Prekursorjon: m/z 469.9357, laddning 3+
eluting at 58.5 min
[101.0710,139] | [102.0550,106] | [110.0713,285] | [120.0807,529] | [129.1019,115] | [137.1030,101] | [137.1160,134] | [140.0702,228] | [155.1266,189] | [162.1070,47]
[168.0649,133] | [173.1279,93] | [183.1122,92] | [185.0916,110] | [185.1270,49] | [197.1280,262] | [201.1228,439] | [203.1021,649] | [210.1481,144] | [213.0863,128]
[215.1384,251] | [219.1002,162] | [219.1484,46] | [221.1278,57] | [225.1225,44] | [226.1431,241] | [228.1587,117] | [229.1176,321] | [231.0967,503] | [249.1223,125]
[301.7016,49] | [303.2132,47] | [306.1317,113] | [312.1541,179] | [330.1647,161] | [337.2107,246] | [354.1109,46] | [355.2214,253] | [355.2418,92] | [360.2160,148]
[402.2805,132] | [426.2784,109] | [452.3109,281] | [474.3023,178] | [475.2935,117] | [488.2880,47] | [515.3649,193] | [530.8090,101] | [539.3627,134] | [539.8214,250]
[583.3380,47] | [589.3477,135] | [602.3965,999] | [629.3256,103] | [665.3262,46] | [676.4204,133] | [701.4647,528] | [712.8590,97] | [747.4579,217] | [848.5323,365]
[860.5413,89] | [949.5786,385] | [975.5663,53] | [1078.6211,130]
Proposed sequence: TEVETFVSLVRK
Confidence: 0.90
Alternatives: nothing close
PTMs: none
Molecular formula: C63H106N16O20
Monoisotopic mass: 1406.7769 Da
Precursor error: +5.9 ppm
Backbone bonds with an ion: 9 of 11
Protein match: Inositol 1,4,5-trisphosphate-gated calcium channel ITPR3 (ITPR3, Q14573)
Protein positions: 613-624
Precursor neutral mass: 1406.785 Da
Fragment assignments:
[101.0710,139] ? | [102.0550,106] imm(E) | [110.0713,285] ? | [120.0807,529] imm(F) | [129.1019,115] y1-H2O | [137.1030,101] ? | [137.1160,134] ? | [140.0702,228] ? | [155.1266,189] ? | [162.1070,47] ?
[168.0649,133] ? | [173.1279,93] internal SL-CO | [183.1122,92] internal SL-H2O | [185.0916,110] ? | [185.1270,49] ? | [197.1280,262] ? | [201.1228,439] internal SL | [203.1021,649] a2 | [210.1481,144] ? | [213.0863,128] b2-H2O
[215.1384,251] ? | [219.1002,162] ? | [219.1484,46] ? | [221.1278,57] internal TF-CO | [225.1225,44] ? | [226.1431,241] ? | [228.1587,117] ? | [229.1176,321] internal EV | [231.0967,503] b2 | [249.1223,125] internal TF
[301.7016,49] y5²⁺ | [303.2132,47] y2 | [306.1317,113] ? | [312.1541,179] b3-H2O | [330.1647,161] b3 | [337.2107,246] ? | [354.1109,46] ? | [355.2214,253] ? | [355.2418,92] ? | [360.2160,148] ?
[402.2805,132] y3 | [426.2784,109] ? | [452.3109,281] ? | [474.3023,178] ? | [475.2935,117] y8²⁺ | [488.2880,47] ? | [515.3649,193] y4 | [530.8090,101] y9-H2O²⁺ | [539.3627,134] ? | [539.8214,250] ?
[583.3380,47] ? | [589.3477,135] y10²⁺ | [602.3965,999] y5 | [629.3256,103] ? | [665.3262,46] ? | [676.4204,133] ? | [701.4647,528] y6 | [712.8590,97] ? | [747.4579,217] ? | [848.5323,365] y7
[860.5413,89] ? | [949.5786,385] y8 | [975.5663,53] ? | [1078.6211,130] y9

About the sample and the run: The sample derives from Homo sapiens. Sample conditions: strain: HEK293; material: cells; method: SILAC labelling; fraction: 03. enzyme=trypsin. Fragmentation = HCD.